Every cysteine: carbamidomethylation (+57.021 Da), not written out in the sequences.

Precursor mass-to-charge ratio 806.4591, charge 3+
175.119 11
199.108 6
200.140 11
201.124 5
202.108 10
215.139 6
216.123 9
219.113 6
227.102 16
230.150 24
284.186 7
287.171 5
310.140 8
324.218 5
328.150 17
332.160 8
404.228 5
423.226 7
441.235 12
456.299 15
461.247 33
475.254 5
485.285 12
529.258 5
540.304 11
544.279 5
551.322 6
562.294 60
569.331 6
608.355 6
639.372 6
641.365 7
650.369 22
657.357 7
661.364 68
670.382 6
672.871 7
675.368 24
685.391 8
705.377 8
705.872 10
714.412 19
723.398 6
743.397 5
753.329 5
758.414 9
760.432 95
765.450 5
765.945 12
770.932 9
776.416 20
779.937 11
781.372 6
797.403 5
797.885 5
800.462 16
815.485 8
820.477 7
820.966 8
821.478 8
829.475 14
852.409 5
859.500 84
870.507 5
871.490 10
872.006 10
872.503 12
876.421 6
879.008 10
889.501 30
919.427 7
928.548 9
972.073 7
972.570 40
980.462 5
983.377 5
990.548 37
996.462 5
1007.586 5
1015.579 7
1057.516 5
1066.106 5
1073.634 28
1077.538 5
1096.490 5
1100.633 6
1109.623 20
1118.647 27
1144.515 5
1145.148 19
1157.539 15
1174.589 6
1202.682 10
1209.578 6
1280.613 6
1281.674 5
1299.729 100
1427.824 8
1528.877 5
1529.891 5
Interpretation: KASTSSITLTKPETIVVVTGATGR
How sure: confident
Runners-up: -
PTMs: none
Formula: C104H185N29O36
Calculated monoisotopic mass: 2416.3537 Da
Mass error: +0.7 ppm
Matched intensity: 73%
Bond coverage: 20 of 23
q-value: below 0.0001
From protein: NAD(P)-binding domain-containing protein (Esi_0120_0054, D7FIH3)
Organism: Ectocarpus siliculosus
Precursor neutral mass: 2416.355 Da
Peak labels:
y1: 175.119
y4: 404.228
y5: 461.247
y7: 661.364
y8: 760.432
y9: 859.500
y11: 1073.634
y12: 1202.682
y13: 1299.729
y13^2: 650.369
y14: 1427.824
y14^2: 714.412
y15: 1528.877
y16^2: 821.478
y17^2: 872.006
y19^2: 972.073
y20^2: 1015.579
y21^2: 1066.106
y22^2: 1109.623
y23^2: 1145.148
b2: 200.140
b3: 287.171
b5: 475.254
b7: 675.368
b8: 776.416
b9: 889.501
b10: 990.548
b11: 1118.647
b12^2: 608.355
b13^2: 672.871
b14^2: 723.398
b15^2: 779.937
b16^2: 829.475
b17^2: 879.008
b18^2: 928.548
b20^2: 1007.586
y13-H2O^2: 641.365
b6-H2O: 544.279
b7-H2O: 657.357
b8-H2O: 758.414
b9-H2O: 871.490
b11-H2O: 1100.633
b15-H2O^2: 770.932
b16-H2O^2: 820.477
b16-NH3^2: 820.966
prec-H2O^3: 800.462
internal PE-CO: 199.108
internal SI: 201.124
internal IT: 215.139
internal PE: 227.102
internal TK: 230.150
internal PET-H2O: 310.140
internal PET: 328.150
internal PETI: 441.235
internal PETIV: 540.304
internal PETIVV: 639.372
y17^2 isotope: 872.503
y15 isotope: 1529.891

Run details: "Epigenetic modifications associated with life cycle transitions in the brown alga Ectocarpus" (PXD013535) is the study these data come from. Sampled organism(s): Ectocarpus siliculosus. The enzyme used for digestion was trypsin. MS/MS on Q Exactive HF-X, fragmentation by HCD.